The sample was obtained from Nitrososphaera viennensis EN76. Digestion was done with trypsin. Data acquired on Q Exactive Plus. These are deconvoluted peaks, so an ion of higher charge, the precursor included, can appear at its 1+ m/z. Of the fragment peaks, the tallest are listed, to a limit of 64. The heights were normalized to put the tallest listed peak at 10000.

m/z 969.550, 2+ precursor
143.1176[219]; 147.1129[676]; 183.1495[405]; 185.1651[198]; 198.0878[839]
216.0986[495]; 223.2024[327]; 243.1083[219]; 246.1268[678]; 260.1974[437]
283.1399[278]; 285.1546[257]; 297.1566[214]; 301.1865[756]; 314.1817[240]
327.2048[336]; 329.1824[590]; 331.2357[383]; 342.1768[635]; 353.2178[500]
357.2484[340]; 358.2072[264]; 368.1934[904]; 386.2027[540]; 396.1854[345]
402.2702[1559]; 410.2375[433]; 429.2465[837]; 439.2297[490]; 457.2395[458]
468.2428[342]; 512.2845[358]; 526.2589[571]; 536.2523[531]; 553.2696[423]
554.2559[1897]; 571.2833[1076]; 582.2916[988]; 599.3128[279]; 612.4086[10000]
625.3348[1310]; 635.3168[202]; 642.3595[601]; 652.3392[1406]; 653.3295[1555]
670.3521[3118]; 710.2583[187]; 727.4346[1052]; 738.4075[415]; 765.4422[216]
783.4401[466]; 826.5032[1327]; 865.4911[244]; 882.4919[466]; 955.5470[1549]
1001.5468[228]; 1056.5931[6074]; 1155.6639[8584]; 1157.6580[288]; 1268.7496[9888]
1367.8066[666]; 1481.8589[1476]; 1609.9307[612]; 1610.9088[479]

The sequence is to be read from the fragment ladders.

The 2+ precursor ion, m/z 969.550, has neutral mass 1937.085 Da.

y series (read from the C-terminus; start 19.018, water plus a proton):
y1 147.1129: +128.0951 = K
y2 260.1974: +113.0845 = L/I
y3 331.2357: +71.0383 = A
y4 402.2702: +71.0345 = A
y6 612.4086: +210.1384 = maybe L/I + P; order not shown
y7 727.4346: +115.0260 = D
y8 826.5032: +99.0686 = V
y9 955.5470: +129.0438 = E
y10 1056.5931: +101.0461 = T
y11 1155.6639: +99.0708 = V
y12 1268.7496: +113.0857 = L/I
y13 1367.8066: +99.0570 = V
y14 1481.8589: +114.0523 = N
y? 1609.9307: +128.0718 = maybe Q, or A + G; order not shown
The gap from the last y ion to the whole peptide (MH+) is 328.16, which corresponds to a gap, not read here

b series, read from the N-terminus, starting from a proton (1.007):
b? 216.0986: +215.0913 = maybe N + T, or Q + S; order not shown
b? 329.1824: +113.0838 = L/I
b? 386.2027: +57.0203 = G
b? 457.2395: +71.0368 = A
b? 571.2833: +114.0438 = N
b? 670.3521: +99.0688 = V
b? 783.4401: +113.0880 = L/I

Together the steps give {215.0913}LGANVLVTEVD{210.1384}AALK, with each open stretch written as its mass. Any L could be I.

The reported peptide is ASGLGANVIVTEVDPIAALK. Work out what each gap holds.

215.0913: ASG, 215.091 by calculation
210.1384: PI, 210.137 by calculation
Total: 1937.083 Da calculated, 1937.085 Da from the precursor.

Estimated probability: 0.99
Identified fragments: 147.1129 is y1, 198.0878 is b3-18, 216.0986 is b3, 243.1083 is internal GAN, 260.1974 is y2, 285.1546 is internal ANV, 301.1865 is a4, 327.2048 is internal NVI, 329.1824 is b4, 331.2357 is y3, 342.1768 is internal GANV, 353.2178 is internal PIAA, 358.2072 is a5, 368.1934 is b5-18, 386.2027 is b5, 402.2702 is y4, 429.2465 is a6, 439.2297 is b6-18, 457.2395 is b6, 553.2696 is b7-18, 554.2559 is b7-17, 571.2833 is b7, 612.4086 is y6, 642.3595 is a8, 652.3392 is b8-18, 653.3295 is b8-17, 670.3521 is b8, 727.4346 is y7, 783.4401 is b9, 826.5032 is y8, 955.5470 is y9, 1056.5931 is y10, 1155.6639 is y11, 1268.7496 is y12, 1367.8066 is y13, 1481.8589 is y14, 1609.9307 is y16